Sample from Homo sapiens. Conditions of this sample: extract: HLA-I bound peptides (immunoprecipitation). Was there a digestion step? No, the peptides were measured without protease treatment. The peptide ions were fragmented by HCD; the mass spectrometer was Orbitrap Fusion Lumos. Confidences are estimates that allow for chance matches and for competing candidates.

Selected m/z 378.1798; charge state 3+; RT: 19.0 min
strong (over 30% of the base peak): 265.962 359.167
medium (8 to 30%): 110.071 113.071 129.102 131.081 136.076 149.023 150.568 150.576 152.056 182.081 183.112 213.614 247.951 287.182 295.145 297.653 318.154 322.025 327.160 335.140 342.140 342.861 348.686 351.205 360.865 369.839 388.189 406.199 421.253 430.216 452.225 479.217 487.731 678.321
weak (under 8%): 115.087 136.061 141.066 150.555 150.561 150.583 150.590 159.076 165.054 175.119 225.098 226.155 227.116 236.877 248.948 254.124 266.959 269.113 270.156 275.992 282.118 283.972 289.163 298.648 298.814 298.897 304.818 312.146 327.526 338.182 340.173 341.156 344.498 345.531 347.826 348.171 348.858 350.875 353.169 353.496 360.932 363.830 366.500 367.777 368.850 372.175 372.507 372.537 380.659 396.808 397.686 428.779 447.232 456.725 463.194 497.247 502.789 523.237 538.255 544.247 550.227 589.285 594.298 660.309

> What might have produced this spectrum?
GTDRNHNRY (99%)

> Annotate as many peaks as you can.
  182.081 y1+
  338.182 y2+
  452.225 y3+
  589.285 y4+
  295.145 y4++
  430.216 y6++
  487.731 y7++
  538.255 y8++
  159.076 b2+
  544.247 b5+
  341.156 b6++
  479.217 y7-NH3++
  141.066 b2-H2O+
  131.081 a2+
  372.175 p-H2O+++
  372.507 p-NH3+++
  523.237 internal-DRNH
  110.071 immonium H
  136.076 immonium Y
Probably co-isolated: RSDPKSHGSY, 3+, precursor 378.52. Ions: y2+ 269.113, b3+ 359.167, y4+ 463.194, y5+ 550.227, y6+ 678.321